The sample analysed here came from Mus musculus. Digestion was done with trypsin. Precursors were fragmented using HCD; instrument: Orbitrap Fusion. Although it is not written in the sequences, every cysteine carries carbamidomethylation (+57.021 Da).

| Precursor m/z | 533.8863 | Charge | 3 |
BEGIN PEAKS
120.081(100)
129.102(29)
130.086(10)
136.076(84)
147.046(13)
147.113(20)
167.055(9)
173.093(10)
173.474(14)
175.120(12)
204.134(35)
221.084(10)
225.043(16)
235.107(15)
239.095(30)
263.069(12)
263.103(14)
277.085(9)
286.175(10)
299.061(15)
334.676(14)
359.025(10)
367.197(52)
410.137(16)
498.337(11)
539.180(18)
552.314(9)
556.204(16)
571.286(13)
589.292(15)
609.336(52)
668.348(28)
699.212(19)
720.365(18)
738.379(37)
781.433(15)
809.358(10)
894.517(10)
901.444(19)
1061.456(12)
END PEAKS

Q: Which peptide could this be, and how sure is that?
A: FDM(ox)ECYEK(gg)YGK
ID confidence: very strong, 99%

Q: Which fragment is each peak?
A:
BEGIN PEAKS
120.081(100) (imm(F))
129.102(29) (y1-H2O)
130.086(10) (y1-NH3)
136.076(84) (imm(Y))
147.046(13) (?)
147.113(20) (y1)
167.055(9) (?)
173.093(10) (?)
173.474(14) (?)
175.120(12) (?)
204.134(35) (y2)
221.084(10) (?)
225.043(16) (?)
235.107(15) (a2)
239.095(30) (?)
263.069(12) (internal DM(ox))
263.103(14) (b2)
277.085(9) (internal M(ox)E)
286.175(10) (?)
299.061(15) (?)
334.676(14) (?)
359.025(10) (?)
367.197(52) (y3)
410.137(16) (b3)
498.337(11) (?)
539.180(18) (b4)
552.314(9) (?)
556.204(16) (?)
571.286(13) (?)
589.292(15) (?)
609.336(52) (y4)
668.348(28) (?)
699.212(19) (b5)
720.365(18) (y5-H2O)
738.379(37) (y5)
781.433(15) (?)
809.358(10) (?)
894.517(10) (?)
901.444(19) (y6)
1061.456(12) (?)
END PEAKS